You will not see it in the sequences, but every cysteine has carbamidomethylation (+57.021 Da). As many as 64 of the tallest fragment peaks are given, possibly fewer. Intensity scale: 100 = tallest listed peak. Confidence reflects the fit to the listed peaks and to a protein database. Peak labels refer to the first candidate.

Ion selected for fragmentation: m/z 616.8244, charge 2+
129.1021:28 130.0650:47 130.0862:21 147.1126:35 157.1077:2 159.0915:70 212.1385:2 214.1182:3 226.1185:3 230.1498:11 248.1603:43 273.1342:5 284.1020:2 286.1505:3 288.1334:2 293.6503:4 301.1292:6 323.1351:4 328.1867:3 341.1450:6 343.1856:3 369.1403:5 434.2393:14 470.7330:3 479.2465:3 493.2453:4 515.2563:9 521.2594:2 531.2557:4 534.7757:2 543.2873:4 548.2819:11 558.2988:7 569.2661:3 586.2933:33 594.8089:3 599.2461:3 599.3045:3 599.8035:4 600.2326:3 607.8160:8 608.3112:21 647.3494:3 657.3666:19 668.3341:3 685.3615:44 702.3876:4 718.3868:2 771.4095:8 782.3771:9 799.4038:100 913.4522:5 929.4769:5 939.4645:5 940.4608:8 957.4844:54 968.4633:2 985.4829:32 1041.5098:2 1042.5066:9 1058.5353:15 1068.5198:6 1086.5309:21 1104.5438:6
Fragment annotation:
147.1126 y(1)
248.1603 y(2)
434.2393 y(3)
548.2819 y(4)
647.3494 y(5)
718.3868 y(6)
286.1505 b(2)
515.2563 b(4)
586.2933 b(5)
293.6503 b(5)^2
685.3615 b(6)
343.1856 b(6)^2
799.4038 b(7)
985.4829 b(8)
493.2453 b(8)^2
1086.5309 b(9)
129.1021 y(1)-H2O
130.0862 y(1)-NH3
230.1498 y(2)-H2O
531.2557 y(4)-NH3
929.4769 y(8)-H2O
569.2661 b(5)-NH3
668.3341 b(6)-NH3
782.3771 b(7)-NH3
968.4633 b(8)-NH3
1068.5198 b(9)-H2O
558.2988 a(5)
657.3666 a(6)
771.4095 a(7)
957.4844 a(8)
1058.5353 a(9)
607.8160 parent-H2O^2
608.3112 parent-NH3^2
214.1182 int. VN
273.1342 int. NW-CO
288.1334 int. WT
301.1292 int. NW
159.0915 Imm-W
Sequence: RETQAVNWTK, high
Modified residues: none
Error: +2.7 ppm
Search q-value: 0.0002
Protein: Titin (TTN, Q8WZ42)
Neutral mass: 1231.634 Da

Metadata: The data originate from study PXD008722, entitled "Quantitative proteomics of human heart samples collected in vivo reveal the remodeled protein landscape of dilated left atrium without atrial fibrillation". Material from Homo sapiens was analysed. Conditions of this sample: material: right atrium biopsy; clinical group: mitral valve regurgitation; fraction: 1. enzyme=trypsin. Instrument: Q Exactive, HCD.